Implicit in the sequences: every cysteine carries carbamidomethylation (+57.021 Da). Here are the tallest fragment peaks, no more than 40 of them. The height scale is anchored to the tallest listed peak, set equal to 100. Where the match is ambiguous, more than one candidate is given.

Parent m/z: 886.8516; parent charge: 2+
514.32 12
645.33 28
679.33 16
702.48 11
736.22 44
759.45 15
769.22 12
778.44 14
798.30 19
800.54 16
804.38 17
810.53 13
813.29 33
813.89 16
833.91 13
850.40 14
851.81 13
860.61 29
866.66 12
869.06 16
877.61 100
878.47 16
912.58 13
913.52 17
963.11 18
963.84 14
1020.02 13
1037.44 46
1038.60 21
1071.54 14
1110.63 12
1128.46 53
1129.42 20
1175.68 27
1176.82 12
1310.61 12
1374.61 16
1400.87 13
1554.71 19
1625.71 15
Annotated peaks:
| m/z | ion |
|---|---|
| 514.32 | b5 |
| 645.33 | b6 |
| 679.33 | y6 |
| 702.48 | b7 |
| 736.22 | y7 |
| 759.45 | b8 |
| 877.61 | prec-H2O 2+ |
| 1037.44 | b10 |
| 1038.60 | b10 isotope |
| 1071.54 | y10 |
| 1128.46 | y11 |
| 1129.42 | y11 isotope |
| 1310.61 | b13 |
| 1374.61 | y13 |
| 1554.71 | b15 |
| 1625.71 | b16 |
Leading candidate: AVDLDMGGMFGSEEDAE [secure, 99%]
Chemical formula: C72H109N17O31S2 | Precursor mass error: -1.7 ppm | Intensity explained: 53% | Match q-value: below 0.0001 | Source protein: UPF0342 protein B2M23_07760 (B2M23_07760, A0AAC9QTI2) | Organism: Eubacterium limosum | Observed mass: 1771.689 Da

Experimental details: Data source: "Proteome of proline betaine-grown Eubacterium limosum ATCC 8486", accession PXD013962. Derived from Eubacterium limosum. The sample: strain: ATCC 8486; material: cells; medium: defined medium with 50 mM proline betaine; treatment: growth substrate proline betaine. The sample was digested using trypsin. Data were collected on Orbitrap Fusion. Fragment tolerance: 0.5 m/z.